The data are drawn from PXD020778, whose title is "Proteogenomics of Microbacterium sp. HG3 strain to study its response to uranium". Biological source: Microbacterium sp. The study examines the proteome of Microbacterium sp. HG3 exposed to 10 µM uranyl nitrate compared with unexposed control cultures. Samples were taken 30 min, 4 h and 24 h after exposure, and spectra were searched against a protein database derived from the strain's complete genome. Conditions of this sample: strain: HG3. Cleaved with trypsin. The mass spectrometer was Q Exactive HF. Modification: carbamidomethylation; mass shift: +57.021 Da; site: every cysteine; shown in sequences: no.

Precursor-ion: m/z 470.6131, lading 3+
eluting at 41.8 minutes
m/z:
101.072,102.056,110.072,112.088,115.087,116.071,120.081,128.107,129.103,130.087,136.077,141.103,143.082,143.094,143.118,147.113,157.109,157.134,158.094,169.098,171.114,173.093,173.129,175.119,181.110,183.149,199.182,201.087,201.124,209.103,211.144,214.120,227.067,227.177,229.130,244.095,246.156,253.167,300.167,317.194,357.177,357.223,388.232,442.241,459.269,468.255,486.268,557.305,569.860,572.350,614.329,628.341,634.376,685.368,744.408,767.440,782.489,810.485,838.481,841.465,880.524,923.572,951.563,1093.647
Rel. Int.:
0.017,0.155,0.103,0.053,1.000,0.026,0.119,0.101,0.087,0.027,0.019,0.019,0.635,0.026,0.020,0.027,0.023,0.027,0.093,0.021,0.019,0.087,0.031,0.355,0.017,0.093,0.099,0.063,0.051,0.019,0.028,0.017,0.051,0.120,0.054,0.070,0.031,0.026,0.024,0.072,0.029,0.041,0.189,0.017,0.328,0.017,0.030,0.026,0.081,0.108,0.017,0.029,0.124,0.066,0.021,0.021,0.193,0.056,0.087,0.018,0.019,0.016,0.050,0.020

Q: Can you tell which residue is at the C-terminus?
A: Arginine [R].

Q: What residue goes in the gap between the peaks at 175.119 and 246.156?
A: They sit 71.037 apart, and that matches alanine (A) (residue mass 71.037).

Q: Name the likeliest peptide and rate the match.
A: AAESLRPIIAAAAR
Confidence: confident, 99%

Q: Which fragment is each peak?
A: a2 (115.087), b2 (143.082), y1 (175.119), y5 (459.269), y8 (782.489), y4 (388.232), imm E (102.056), y12^2 (634.376), int. II (227.177), y6 (572.350), int. II-CO (199.182), y1-NH3 (158.094), int. PI-CO (183.149), b8 (838.481), int. AE-CO (173.093), y11^2 (569.860), y3 (317.194), int. AE (201.087), a8 (810.485), y2-NH3 (229.130), imm R-NH3 (112.088), int. SL (201.124), b9 (951.563), int. SLR (357.223), y2 (246.156), int. SL-CO (173.129), int. ESLR (486.268), b6 (628.341), int. PI (211.144), y3-NH3 (300.167), y1-H2O (157.109), b11 (1093.647), int. AAA (214.120), y5-NH3 (442.241), a9 (923.572)

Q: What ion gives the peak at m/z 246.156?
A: You are looking at y2 at m/z 246.156, which corresponds to the last 2 residues (AR), charge 1+.

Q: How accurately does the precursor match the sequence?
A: With a calculated m/z of 470.6123, the error comes to +1.7 ppm.

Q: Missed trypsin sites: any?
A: Count: 0.

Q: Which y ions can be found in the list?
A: y1, y2, y3, y4, y5, y6, y8, y11 and y12.